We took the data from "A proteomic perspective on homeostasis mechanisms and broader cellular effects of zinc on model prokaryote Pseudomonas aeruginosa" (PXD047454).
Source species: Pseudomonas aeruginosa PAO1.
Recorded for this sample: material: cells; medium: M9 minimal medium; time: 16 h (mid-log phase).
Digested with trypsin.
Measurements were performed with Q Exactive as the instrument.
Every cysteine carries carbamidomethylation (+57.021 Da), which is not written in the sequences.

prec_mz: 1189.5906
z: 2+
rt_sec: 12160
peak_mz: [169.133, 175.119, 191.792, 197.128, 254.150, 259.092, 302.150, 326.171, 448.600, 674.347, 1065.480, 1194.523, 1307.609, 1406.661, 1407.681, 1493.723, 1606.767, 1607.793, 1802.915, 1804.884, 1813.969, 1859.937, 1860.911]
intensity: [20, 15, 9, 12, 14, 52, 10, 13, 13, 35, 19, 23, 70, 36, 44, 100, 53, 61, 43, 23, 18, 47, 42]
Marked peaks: 169.133: PV-CO internal | 175.119: y1 | 197.128: PV internal | 254.150: GPV internal | 259.092: b2 | 302.150: FGP internal | 674.347: y6 | 1065.480: y9 | 1194.523: y10 | 1307.609: y11 | 1406.661: y12 | 1493.723: y13 | 1802.915: y16 | 1859.937: y17
Suggested sequence: EEIFGPVLSVIEFEDAEEAVR, 0.99
PTMs: none | Calculated mass: 2377.1689 Da | Precursor error: -1.0 ppm | Explained intensity: 64% | Organism: Pseudomonas aeruginosa | Neutral mass: 2377.167 Da | Stretches of unproven order: I3-F4, P6-L8, F13-D15, A16-V20